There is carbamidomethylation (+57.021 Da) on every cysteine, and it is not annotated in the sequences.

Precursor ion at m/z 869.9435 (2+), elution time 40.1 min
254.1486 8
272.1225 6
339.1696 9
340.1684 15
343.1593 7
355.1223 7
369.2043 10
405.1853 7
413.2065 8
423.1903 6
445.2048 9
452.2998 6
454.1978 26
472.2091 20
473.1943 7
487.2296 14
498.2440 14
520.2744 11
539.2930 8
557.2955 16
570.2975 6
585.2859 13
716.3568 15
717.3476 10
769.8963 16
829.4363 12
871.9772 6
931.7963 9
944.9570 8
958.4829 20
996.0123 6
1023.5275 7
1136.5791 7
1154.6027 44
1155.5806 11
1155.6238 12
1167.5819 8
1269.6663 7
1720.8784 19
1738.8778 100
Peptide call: EAVGDLPVELAFEGHR, probability 99%
PTMs: none | Chemical formula: C77H119N21O25 | Cleavages seen: 8 of 15 | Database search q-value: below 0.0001 | Protein: Carboxypeptidase S (CCNA_00773, A0A0H3C6J6)
Assignments:
254.1486 8 ?
272.1225 6 ?
339.1696 9 b4-H2O
340.1684 15 ?
343.1593 7 ?
355.1223 7 ?
369.2043 10 y3
405.1853 7 ?
413.2065 8 ?
423.1903 6 ?
445.2048 9 ?
452.2998 6 ?
454.1978 26 b5-H2O
472.2091 20 b5
473.1943 7 ?
487.2296 14 ?
498.2440 14 y4
520.2744 11 y9-H2O++
539.2930 8 ?
557.2955 16 a6
570.2975 6 ?
585.2859 13 b6
716.3568 15 y6
717.3476 10 ?
769.8963 16 y14++
829.4363 12 y7
871.9772 6 ?
931.7963 9 ?
944.9570 8 ?
958.4829 20 y8
996.0123 6 ?
1023.5275 7 b10
1136.5791 7 y10-H2O
1154.6027 44 y10
1155.5806 11 ?
1155.6238 12 ?
1167.5819 8 ?
1269.6663 7 ?
1720.8784 19 ?
1738.8778 100 p

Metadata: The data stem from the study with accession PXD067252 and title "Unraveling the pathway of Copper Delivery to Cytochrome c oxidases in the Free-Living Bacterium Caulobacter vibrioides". The specimen is from Caulobacter vibrioides NA1000. Conditions of this sample: strain: NA1000; material: whole cells. The digest was prepared with trypsin. The measurements were made on timsTOF Pro.